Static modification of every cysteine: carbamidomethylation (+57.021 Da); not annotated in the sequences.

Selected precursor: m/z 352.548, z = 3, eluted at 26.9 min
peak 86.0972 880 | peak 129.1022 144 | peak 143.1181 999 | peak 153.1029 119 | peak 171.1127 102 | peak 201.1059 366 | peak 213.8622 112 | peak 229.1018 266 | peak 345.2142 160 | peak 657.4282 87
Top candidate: GLPMIAKPTK [90%]
Modified residues: none
Chemical formula: C48H86N12O12S
Monoisotopic mass: 1054.6209 Da
Matched intensity: 97%
Bond coverage: 3 of 9
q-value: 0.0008
Order taken from the database: G1-L2, P3-M4, I5-K7, P8-K10
Ions assigned:
ion	m/z
imm L/I	86.10
y1-H2O	129.10
a2	143.12
b2-H2O	153.10
b2	171.11
int PM-CO	201.11
int PM	229.10
y3	345.21
y6	657.43

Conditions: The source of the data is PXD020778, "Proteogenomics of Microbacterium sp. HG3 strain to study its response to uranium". In terms of species, the sample is from Microbacterium sp. Recorded for this sample: strain: HG3. Proteins were subjected to digestion with trypsin. MS instrument: Q Exactive HF.